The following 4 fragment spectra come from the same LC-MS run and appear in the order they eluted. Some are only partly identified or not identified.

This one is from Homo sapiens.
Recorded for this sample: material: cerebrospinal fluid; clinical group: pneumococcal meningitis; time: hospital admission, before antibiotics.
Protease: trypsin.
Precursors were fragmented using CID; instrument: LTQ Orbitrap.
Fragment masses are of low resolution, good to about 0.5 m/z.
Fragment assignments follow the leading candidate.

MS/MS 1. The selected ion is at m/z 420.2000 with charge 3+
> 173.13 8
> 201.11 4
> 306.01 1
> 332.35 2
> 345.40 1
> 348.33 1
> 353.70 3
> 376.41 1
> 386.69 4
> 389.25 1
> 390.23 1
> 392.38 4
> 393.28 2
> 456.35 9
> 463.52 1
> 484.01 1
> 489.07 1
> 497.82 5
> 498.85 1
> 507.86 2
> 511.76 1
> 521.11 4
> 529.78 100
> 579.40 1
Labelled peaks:
m/z 173.13: a2 or y3++
m/z 201.11: b2
m/z 353.70: y9+++
m/z 386.69: y10+++
m/z 456.35: y8++
m/z 521.11: y9-H2O++
m/z 529.78: y9++
Proposed sequence: TVM[+15.9949]VENSHGLR
Match confidence: moderate, 75%

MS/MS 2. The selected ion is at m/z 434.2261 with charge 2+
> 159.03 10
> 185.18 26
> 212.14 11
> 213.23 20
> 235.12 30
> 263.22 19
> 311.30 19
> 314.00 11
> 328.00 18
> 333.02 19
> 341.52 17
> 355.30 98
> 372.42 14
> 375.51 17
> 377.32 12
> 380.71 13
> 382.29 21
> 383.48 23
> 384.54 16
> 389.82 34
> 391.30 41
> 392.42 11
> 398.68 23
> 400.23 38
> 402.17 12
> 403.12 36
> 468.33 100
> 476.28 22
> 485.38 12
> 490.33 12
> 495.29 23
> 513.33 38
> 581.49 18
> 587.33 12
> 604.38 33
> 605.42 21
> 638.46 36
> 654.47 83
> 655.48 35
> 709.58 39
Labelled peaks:
m/z 159.03: b2
m/z 212.14: b3-H2O
m/z 355.30: y4
m/z 382.29: b5-H2O
m/z 389.82: b9++ or y9-H2O++
m/z 400.23: b5
m/z 468.33: y5
m/z 495.29: b6-H2O
m/z 513.33: b6
m/z 581.49: y6
m/z 638.46: y7
m/z 709.58: y8
Proposed sequence: ASAGLLGAHA
Match confidence: very high, 99%
Mods: none

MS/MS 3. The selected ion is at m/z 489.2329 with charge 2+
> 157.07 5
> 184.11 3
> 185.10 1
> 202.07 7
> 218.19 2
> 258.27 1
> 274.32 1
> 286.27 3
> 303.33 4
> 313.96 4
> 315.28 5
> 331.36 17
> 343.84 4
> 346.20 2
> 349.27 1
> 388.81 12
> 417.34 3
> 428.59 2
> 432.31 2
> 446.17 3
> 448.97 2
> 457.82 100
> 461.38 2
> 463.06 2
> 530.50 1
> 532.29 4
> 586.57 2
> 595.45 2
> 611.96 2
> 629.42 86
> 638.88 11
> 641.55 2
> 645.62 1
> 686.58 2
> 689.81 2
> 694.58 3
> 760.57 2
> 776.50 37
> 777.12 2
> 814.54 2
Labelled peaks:
m/z 184.11: b2-H2O
m/z 202.07: b2
m/z 218.19: y2
m/z 315.28: y5++
m/z 346.20: y3
m/z 388.81: y6++
m/z 446.17: b4
m/z 532.29: y4
m/z 629.42: y5
m/z 776.50: y6
Proposed sequence: [+57.0215]-GSFPWQAK
Match confidence: moderate, 80%

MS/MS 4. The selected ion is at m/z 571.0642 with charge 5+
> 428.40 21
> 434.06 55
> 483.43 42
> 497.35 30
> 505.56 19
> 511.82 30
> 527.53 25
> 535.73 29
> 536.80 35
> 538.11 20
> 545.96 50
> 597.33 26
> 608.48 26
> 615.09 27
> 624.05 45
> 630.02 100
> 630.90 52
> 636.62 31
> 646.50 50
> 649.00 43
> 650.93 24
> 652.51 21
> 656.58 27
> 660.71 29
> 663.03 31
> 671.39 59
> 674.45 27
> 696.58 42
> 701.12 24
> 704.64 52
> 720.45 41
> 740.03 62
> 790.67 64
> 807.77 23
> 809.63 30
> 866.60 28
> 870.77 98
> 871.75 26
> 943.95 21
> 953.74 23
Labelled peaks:
m/z 434.06: b7++
m/z 483.43: b8++
m/z 527.53: y13+++
m/z 535.73: y4
m/z 630.02: y15+++
m/z 636.62: y5
m/z 652.51: b5
m/z 663.03: y16+++
m/z 704.64: y11++
m/z 740.03: y12++
m/z 790.67: y13++
m/z 809.63: y20+++
m/z 866.60: b7
m/z 870.77: y14++
m/z 943.95: y15++
Proposed sequence: [+57.0215]-LVRPEVDVM[+15.9949]C[+57.0215]TAFHDNEETFLKK
Match confidence: low, 40%
Lower-ranked matches: LVRPE[+57.0215]VDVM[+15.9949]C[+57.0215]TAFHDNEETFLKK - very low, 20%; LVRPEVD[+57.0215]VM[+15.9949]C[+57.0215]TAFHDNEETFLKK - very low, 10%
The site of the modification is ambiguous.